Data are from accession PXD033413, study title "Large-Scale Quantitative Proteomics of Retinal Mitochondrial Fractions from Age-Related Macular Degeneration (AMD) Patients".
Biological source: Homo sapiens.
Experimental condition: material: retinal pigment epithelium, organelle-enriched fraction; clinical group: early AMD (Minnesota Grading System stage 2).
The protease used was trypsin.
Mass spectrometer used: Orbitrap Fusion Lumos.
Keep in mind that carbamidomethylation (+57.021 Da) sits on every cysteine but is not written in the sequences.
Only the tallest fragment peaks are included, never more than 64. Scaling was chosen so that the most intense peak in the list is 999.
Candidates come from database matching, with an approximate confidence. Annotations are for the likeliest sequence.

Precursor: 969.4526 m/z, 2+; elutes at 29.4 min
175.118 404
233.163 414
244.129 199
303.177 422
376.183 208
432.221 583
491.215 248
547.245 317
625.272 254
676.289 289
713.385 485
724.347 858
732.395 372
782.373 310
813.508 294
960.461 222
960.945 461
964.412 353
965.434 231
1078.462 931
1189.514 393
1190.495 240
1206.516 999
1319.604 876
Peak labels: y1 175.118, y2 303.177, y3 432.221, y4 547.245, y5 676.289, y7 964.412, y8 1078.462, y9 1206.516, y10 1319.604, y11 2+ 724.347, b3 376.183, b4 491.215, b6 732.395, a2 233.163, prec-H2O 2+ 960.461, prec-NH3 2+ 960.945, DK internal 244.129
Matches:
#1 LFDDKLQNCKEDEQR [99%]
Molecular formula: C80H128N24O30S; Intensity explained: 79%; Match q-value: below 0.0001; From protein: Oxysterol-binding protein-related protein 9 (OSBPL9, Q96SU4); Protein positions: 139-153; Measured neutral mass: 1936.891 Da